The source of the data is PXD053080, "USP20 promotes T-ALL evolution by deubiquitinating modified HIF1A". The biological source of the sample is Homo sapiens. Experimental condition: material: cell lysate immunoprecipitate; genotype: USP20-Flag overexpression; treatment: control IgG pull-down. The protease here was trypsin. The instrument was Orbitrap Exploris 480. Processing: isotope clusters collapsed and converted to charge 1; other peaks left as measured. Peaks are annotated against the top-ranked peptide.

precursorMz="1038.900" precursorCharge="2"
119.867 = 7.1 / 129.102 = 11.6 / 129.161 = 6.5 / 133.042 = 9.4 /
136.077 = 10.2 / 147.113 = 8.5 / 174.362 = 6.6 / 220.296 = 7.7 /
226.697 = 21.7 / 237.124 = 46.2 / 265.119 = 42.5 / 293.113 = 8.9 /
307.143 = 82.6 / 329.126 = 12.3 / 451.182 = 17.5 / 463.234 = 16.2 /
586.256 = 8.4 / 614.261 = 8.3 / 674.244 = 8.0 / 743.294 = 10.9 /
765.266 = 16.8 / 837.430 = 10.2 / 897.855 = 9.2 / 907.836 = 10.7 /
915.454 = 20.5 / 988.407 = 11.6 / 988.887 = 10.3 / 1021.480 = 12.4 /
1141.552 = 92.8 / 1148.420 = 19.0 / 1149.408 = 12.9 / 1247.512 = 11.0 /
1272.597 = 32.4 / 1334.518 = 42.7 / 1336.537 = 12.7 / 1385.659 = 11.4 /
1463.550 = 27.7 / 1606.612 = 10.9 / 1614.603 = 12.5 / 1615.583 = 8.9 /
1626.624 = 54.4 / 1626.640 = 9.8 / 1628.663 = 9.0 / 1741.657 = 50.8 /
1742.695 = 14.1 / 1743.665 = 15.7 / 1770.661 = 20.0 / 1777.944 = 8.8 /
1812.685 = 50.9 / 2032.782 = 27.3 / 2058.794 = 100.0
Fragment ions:
| m/z | ion |
|---|---|
| 147.113 | y1 |
| 307.143 | y2 |
| 463.234 | y4 |
| 614.261 | y5 |
| 1148.420 | y9 |
| 1334.518 | y11 |
| 1626.624 | y13 |
| 1741.657 | y14 |
| 1812.685 | y15 |
| 265.119 | b2 |
| 451.182 | b4 |
| 743.294 | b6 |
| 1463.550 | b12 |
| 1770.661 | b15 |
| 129.102 | y1-H2O |
| 237.124 | a2 |
| 293.113 | int(YE) |
| 133.042 | C(cam) immonium |
| 136.077 | Y immonium |
Likeliest peptide: TYADYESVNEC[Carbamidomethyl]MEGVC[Carbamidomethyl]K with a sodium ion in place of a proton (+21.982 Da); the site is not settled
Reliability: strong
From protein: Enhancer of rudimentary homolog (ERH, P84090)
Location: 18-34
Taxon: Homo sapiens